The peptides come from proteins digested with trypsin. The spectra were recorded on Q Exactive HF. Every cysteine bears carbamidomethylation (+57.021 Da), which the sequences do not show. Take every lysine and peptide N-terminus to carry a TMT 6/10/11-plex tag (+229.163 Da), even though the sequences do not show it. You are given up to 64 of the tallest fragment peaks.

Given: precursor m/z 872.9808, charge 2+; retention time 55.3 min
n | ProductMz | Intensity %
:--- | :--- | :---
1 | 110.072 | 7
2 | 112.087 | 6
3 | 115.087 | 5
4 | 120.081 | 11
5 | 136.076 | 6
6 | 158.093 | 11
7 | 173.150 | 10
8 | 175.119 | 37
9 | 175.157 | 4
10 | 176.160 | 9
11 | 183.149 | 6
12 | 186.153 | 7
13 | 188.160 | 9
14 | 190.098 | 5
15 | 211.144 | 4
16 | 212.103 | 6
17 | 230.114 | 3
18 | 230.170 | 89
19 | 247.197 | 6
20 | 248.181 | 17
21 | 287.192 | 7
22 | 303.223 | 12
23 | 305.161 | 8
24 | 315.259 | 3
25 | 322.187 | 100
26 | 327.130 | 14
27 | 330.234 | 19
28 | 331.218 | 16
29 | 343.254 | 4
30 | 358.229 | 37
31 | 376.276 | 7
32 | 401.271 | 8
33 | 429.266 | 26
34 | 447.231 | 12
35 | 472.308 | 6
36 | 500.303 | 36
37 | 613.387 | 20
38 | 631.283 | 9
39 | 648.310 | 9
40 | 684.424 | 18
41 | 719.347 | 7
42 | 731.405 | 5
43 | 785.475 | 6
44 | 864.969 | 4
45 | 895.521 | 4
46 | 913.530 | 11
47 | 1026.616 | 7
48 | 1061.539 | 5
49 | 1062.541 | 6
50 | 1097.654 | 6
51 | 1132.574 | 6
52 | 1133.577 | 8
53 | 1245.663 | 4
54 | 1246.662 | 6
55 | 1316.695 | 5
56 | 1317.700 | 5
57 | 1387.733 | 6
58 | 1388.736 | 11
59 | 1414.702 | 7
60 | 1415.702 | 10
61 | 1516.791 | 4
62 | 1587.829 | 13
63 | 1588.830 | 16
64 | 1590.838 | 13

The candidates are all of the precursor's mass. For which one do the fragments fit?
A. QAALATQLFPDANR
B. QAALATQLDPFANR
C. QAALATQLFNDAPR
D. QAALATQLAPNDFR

It's D: QAALATQLAPNDFR. The counts of b and y ions that match are 15 for A, 15 for B, 15 for C and 18 for D.

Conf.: 99%
Fragment assignments:
112.087: immonium R-NH3
120.081: immonium F
158.093: y1-NH3
175.119: y1
212.103: int. PN
230.114: int. TQ
230.170: tag ion
305.161: y2-NH3
322.187: y2
327.130: int. PND
330.234: a1
358.229: b1
401.271: a2
429.266: b2
472.308: a3
500.303: b3
613.387: b4
631.283: y5-NH3
648.310: y5
684.424: b5
719.347: y6
785.475: b6
895.521: b7-H2O
913.530: b7
1026.616: b8
1061.539: y9
1062.541: y9 M+1
1097.654: b9
1132.574: y10
1133.577: y10 M+1
1245.663: y11
1246.662: y11 M+1
1316.695: y12
1317.700: y12 M+1
1387.733: y13